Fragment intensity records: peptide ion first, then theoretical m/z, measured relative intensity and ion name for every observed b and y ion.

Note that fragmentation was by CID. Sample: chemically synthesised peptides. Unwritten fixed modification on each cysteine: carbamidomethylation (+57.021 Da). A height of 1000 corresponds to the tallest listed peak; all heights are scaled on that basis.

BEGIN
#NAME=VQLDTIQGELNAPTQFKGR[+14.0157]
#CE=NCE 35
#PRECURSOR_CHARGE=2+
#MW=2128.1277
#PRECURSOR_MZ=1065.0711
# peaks
374.251	30 [y3]
456.245	20 [b4]
521.319	60 [y4]
557.293	30 [b5]
637.846	20 [y11++]
649.378	40 [y5]
666.357	10 [y12++]
670.377	60 [b6]
730.386	30 [y13++]
750.426	30 [y6]
786.928	70 [y14++]
798.436	50 [b7]
837.452	430 [y15++]
847.478	1000 [y7]
855.457	60 [b8]
894.966	80 [y16++]
918.516	400 [y8]
942.497	80 [b17++]
951.508	240 [y17++]
971.007	20 [b18++]
984.500	110 [b9]
1015.537	110 [y18++]
1032.558	910 [y9]
1097.584	60 [b10]
1145.643	470 [y10]
1211.627	60 [b11]
1274.685	110 [y11]
1282.664	280 [b12]
1331.707	790 [y12]
1459.765	490 [y13]
1572.849	100 [y14]
1608.823	20 [b15]
1673.897	60 [y15]
1755.891	10 [b16]
1788.924	30 [y16]
1883.986	20 [b17]
1902.008	30 [y17]
1941.008	20 [b18]
END

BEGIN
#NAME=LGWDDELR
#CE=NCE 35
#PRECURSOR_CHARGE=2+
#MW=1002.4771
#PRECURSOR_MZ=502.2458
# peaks
171.113	90 [b2]
175.119	70 [y1]
288.203	190 [y2]
357.192	130 [b3]
417.246	1000 [y3]
445.704	70 [y7++]
472.219	220 [b4]
532.273	290 [y4]
587.246	90 [b5]
647.299	660 [y5]
716.289	70 [b6]
829.373	60 [b7]
833.379	490 [y6]
890.400	480 [y7]
END

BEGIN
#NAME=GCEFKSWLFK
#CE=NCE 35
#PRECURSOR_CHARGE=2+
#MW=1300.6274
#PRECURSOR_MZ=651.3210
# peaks
218.059	260 [b2]
294.181	500 [y2]
347.102	280 [b3]
407.265	210 [y3]
448.192	20 [b7++]
478.274	60 [y7++]
494.170	220 [b4]
542.795	140 [y8++]
593.345	250 [y4]
622.265	260 [b5]
680.377	1000 [y5]
709.297	130 [b6]
808.472	640 [y6]
895.377	190 [b7]
955.540	890 [y7]
1008.461	690 [b8]
1084.583	430 [y8]
1155.529	560 [b9]
END

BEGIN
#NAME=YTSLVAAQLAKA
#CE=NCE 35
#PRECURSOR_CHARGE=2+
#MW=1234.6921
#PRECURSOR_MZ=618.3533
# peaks
218.150	190 [y2]
265.118	100 [b2]
289.187	80 [y3]
352.150	20 [b3]
386.240	10 [y8++]
402.271	120 [y4]
442.782	60 [y9++]
465.234	70 [b4]
486.298	20 [y10++]
530.330	190 [y5]
536.822	90 [y11++]
564.303	440 [b5]
573.830	590 [b11++]
601.367	280 [y6]
635.340	220 [b6]
672.404	590 [y7]
706.377	220 [b7]
771.472	350 [y8]
834.436	190 [b8]
884.556	80 [y9]
947.520	160 [b9]
971.588	370 [y10]
1018.557	1000 [b10]
1072.636	20 [y11]
END

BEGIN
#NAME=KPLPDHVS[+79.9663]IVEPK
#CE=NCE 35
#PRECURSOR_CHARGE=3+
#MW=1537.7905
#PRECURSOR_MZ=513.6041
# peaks
147.113	20 [y1]
170.123	10 [b3++]
187.108	30 [y3++]
226.155	290 [b2]
236.642	30 [y4++]
244.166	1000 [y2]
276.163	20 [b5++]
339.239	70 [b3]
344.692	190 [b6++]
373.208	130 [y3]
376.683	20 [y6++]
394.227	230 [b7++]
426.217	190 [y7++]
436.292	70 [b4]
472.277	200 [y4]
477.726	140 [b8++]
494.747	360 [y8++]
534.268	220 [b9++]
551.319	80 [b5]
552.260	340 [y9++]
583.802	170 [b10++]
585.361	210 [y5]
600.787	410 [y10++]
648.323	720 [b11++]
657.329	690 [y11++]
688.378	240 [b6]
696.850	70 [b12++]
705.855	580 [y12++]
752.359	130 [y6]
787.446	60 [b7]
851.427	40 [y7]
1200.566	40 [y10]
END

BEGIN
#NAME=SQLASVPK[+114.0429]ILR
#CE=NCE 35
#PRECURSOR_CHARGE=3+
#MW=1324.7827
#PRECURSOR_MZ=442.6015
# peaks
175.119	20 [y1]
216.098	150 [b2]
288.203	30 [y2]
329.182	50 [b3]
370.742	1000 [y5++]
400.219	20 [b4]
401.287	60 [y3]
420.277	60 [y6++]
463.793	40 [y7++]
487.251	30 [b5]
499.311	130 [y8++]
555.853	380 [y9++]
586.320	60 [b6]
643.425	20 [y4]
740.478	110 [y5]
END

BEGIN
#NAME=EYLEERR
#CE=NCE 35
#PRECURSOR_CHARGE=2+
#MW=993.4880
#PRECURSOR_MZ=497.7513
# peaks
175.119	230 [y1]
293.113	120 [b2]
295.156	30 [y4++]
331.220	650 [y2]
351.698	110 [y5++]
406.197	50 [b3]
433.230	1000 [y6++]
460.263	190 [y3]
535.240	70 [b4]
589.305	60 [y4]
664.282	120 [b5]
702.389	30 [y5]
820.384	150 [b6]
END

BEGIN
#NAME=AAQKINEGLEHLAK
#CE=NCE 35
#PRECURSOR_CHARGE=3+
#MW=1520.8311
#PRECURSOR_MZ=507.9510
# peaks
147.113	20 [y1]
166.121	10 [y3++]
200.121	70 [b4++]
218.150	70 [y2]
234.650	40 [y4++]
256.663	20 [b5++]
271.140	90 [b3]
299.171	130 [y5++]
313.685	40 [b6++]
331.234	100 [y3]
355.713	90 [y6++]
378.206	60 [b7++]
384.224	310 [y7++]
399.235	120 [b4]
406.717	30 [b8++]
448.745	190 [y8++]
463.259	500 [b9++]
468.293	170 [y4]
512.319	20 [b5]
527.780	30 [b10++]
562.309	30 [y10++]
596.309	110 [b11++]
597.336	350 [y5]
626.362	910 [b6]
652.852	300 [b12++]
688.370	170 [b13++]
690.386	1000 [y12++]
710.420	80 [y6]
725.904	250 [y13++]
755.405	130 [b7]
767.441	430 [y7]
812.426	50 [b8]
896.484	140 [y8]
925.510	10 [b9]
END

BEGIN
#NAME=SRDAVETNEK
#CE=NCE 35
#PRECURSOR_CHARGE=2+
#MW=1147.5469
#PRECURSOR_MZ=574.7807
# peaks
244.140	136 [b2]
276.155	119 [y2]
310.648	51 [y5++]
329.661	17 [b6++]
359.167	169 [b3]
360.182	17 [y6++]
380.185	51 [b7++]
390.198	119 [y3]
430.204	102 [b4]
437.207	51 [b8++]
491.246	610 [y4]
501.728	220 [b9++]
529.273	525 [b5]
531.265	85 [y9++]
620.289	220 [y5]
658.315	1000 [b6]
719.357	85 [y6]
759.363	254 [b7]
790.394	254 [y7]
873.406	441 [b8]
905.421	220 [y8]
1002.449	780 [b9]
END

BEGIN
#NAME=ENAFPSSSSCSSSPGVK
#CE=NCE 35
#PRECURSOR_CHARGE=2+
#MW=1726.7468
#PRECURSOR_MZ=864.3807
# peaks
315.130	50 [b3]
400.255	80 [y4]
462.198	70 [b4]
487.287	30 [y5]
574.320	20 [y6]
585.259	10 [y12++]
633.785	250 [y13++]
661.352	30 [y7]
707.319	140 [y14++]
733.315	80 [b7]
742.838	50 [y15++]
799.859	10 [y16++]
820.347	140 [b8]
821.382	110 [y8]
907.379	90 [b9]
908.414	180 [y9]
995.446	390 [y10]
1082.478	50 [y11]
1169.510	50 [y12]
1241.474	20 [b12]
1266.563	1000 [y13]
1328.506	30 [b13]
1413.631	40 [y14]
1581.649	40 [b16]
END

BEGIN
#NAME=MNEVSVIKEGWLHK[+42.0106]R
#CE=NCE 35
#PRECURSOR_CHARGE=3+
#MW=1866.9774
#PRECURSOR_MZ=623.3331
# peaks
241.645	20 [y3++]
246.091	100 [b2]
298.187	20 [y4++]
345.224	40 [y2]
375.133	150 [b3]
391.227	20 [y5++]
419.738	90 [y6++]
474.202	90 [b4]
482.283	130 [y3]
484.259	20 [y7++]
544.276	30 [b10++]
548.307	130 [y8++]
561.234	30 [b5]
595.367	190 [y4]
604.849	360 [y9++]
637.316	20 [b11++]
654.383	150 [y10++]
660.302	140 [b6]
693.858	20 [b12++]
697.899	1000 [y11++]
747.433	560 [y12++]
762.387	20 [b13++]
773.386	20 [b7]
781.447	20 [y5]
811.954	740 [y13++]
838.468	50 [y6]
847.440	20 [b14++]
868.976	500 [y14++]
901.481	10 [b8]
967.511	20 [y7]
1030.524	20 [b9]
END

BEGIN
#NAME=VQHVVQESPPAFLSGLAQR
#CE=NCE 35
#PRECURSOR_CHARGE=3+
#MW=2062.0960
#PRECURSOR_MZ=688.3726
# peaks
303.178	30 [y2]
374.215	90 [y3]
446.256	20 [y8++]
454.235	40 [b8++]
464.262	20 [b4]
487.299	50 [y4]
502.762	40 [b9++]
530.301	20 [y10++]
544.320	270 [y5]
551.288	20 [b10++]
563.330	30 [b5]
578.827	1000 [y11++]
586.807	120 [b11++]
622.343	110 [y12++]
631.352	310 [y6]
660.341	180 [b12++]
716.883	240 [b13++]
744.436	120 [y7]
750.894	80 [y14++]
760.399	290 [b14++]
788.910	70 [b15++]
800.428	20 [y15++]
820.431	60 [b7]
845.452	110 [b16++]
880.970	90 [b17++]
891.505	90 [y8]
907.463	370 [b8]
918.492	20 [y17++]
944.999	80 [b18++]
962.542	30 [y9]
1059.595	120 [y10]
1156.647	40 [y11]
1172.606	20 [b11]
END